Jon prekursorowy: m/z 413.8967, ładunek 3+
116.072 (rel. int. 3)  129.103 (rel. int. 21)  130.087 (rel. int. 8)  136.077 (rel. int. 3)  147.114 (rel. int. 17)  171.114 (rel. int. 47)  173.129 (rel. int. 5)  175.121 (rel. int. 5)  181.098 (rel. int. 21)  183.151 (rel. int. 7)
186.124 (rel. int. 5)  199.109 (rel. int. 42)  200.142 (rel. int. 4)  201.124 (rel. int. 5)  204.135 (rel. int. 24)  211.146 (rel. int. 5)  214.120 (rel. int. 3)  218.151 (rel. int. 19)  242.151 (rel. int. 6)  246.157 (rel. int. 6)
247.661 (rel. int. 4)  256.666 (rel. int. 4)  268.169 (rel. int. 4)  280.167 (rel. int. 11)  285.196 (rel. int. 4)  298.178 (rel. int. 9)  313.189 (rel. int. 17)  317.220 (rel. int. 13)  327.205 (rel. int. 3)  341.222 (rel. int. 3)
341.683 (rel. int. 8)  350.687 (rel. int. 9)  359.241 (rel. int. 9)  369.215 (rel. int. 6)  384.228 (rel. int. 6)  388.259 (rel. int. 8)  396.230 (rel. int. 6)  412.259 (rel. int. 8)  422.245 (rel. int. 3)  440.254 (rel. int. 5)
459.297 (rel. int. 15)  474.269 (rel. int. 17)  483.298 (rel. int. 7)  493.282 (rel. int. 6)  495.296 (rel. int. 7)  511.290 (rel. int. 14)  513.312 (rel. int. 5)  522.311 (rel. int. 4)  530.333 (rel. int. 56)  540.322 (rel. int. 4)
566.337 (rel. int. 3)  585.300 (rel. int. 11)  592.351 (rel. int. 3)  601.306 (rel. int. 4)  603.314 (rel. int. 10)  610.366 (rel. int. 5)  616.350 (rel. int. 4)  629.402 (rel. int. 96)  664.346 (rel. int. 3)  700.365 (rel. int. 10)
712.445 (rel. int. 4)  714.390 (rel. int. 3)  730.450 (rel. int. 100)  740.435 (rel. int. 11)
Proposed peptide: GTGKLT[Dehydrated]PEDIAR (very low, 20%) / GT[Dehydrated]GKLTPEDIAR (very low, 15%)
The site of the modification is ambiguous.
Measured neutral mass: 1238.668 Da
Peaks accounted for, assuming the first:
y(1) 175.12
y(2) 246.16
y(6)-H2O 2+ 341.68
y(6) 2+ 350.69
y(3) 359.24
b(5)-NH3 440.25
y(4) 474.27
b(6)-H2O 522.31
b(6) 540.32
y(5)-H2O 585.30
y(5) 603.31
y(6) 700.37

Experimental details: Organism: Acididesulfobacillus acetoxydans. The sample: strain: DSM 29876; material: cells; medium: anoxic basal medium with glycerol and yeast extract; time: mid-exponential phase; treatment: nitrate as electron acceptor (20 mM nitrate). Enzyme used for proteolysis: trypsin. Peptides were fragmented with HCD and the spectra were recorded on Orbitrap Exploris 480.